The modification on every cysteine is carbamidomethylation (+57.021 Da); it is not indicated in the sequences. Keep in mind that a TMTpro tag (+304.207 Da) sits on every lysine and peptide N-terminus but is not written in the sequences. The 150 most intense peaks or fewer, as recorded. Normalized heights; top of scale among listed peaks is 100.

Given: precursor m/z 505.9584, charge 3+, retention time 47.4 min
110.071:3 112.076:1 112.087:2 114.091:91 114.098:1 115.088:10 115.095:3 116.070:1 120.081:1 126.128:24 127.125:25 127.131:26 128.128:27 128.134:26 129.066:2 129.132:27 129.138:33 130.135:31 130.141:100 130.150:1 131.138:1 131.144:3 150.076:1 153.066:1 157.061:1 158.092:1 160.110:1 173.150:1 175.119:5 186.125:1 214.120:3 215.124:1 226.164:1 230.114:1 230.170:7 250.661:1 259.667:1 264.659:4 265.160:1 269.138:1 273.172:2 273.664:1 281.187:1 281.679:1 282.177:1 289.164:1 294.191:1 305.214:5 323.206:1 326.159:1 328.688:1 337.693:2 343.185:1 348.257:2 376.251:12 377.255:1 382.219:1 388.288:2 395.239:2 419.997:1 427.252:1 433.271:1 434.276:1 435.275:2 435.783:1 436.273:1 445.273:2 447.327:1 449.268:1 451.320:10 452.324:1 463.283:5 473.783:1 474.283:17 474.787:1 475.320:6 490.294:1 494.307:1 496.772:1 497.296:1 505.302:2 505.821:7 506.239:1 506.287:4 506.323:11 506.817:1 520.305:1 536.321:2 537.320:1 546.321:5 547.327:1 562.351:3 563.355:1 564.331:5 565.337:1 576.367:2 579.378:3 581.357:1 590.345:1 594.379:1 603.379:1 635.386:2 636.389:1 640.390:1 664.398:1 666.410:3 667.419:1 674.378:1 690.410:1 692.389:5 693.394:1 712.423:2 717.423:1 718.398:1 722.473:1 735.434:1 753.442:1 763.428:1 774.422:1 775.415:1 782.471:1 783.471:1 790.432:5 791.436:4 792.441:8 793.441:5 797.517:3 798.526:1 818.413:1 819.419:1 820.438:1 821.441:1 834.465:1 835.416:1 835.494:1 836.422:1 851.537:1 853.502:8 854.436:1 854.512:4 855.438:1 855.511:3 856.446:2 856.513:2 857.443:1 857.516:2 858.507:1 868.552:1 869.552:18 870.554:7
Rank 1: ASTQASSQK, 0.99
Molecular formula: C51[13C]14H112N14[15N]4O22
Error: -1.1 ppm
Intensity explained: 55%
Bond coverage: 8 of 8
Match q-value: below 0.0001
Neutral mass: 1514.853 Da
Order not fixed by the main ion series: none
Ion assignments: 126.13: reporter ion, 127.13: reporter ion, 127.13: reporter ion, 128.13: reporter ion, 128.13: reporter ion, 129.13: reporter ion, 129.14: reporter ion, 130.14: reporter ion, 130.14: reporter ion, 131.14: reporter ion, 131.14: reporter ion, 226.16: y1 2+, 281.68: y2-NH3 2+, 305.21: whole tag, 348.26: a1, 376.25: b1, 377.26: b1 isotope, 445.27: b2-H2O, 451.32: y1, 452.32: y1 isotope, 463.28: b2, 546.32: b3-H2O, 547.33: b3-H2O isotope, 562.35: y2-NH3, 563.36: y2-NH3 isotope, 564.33: b3, 565.34: b3 isotope, 579.38: y2, 664.40: a4, 666.41: y3, 667.42: y3 isotope, 674.38: b4-H2O, 692.39: b4, 693.39: b4 isotope, 735.43: y4-H2O, 753.44: y4, 763.43: b5

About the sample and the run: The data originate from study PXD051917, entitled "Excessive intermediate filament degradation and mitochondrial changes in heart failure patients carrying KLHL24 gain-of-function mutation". organism=Homo sapiens. Protein digestion was performed with trypsin. Fragmentation: HCD; instrument: Orbitrap Exploris 480.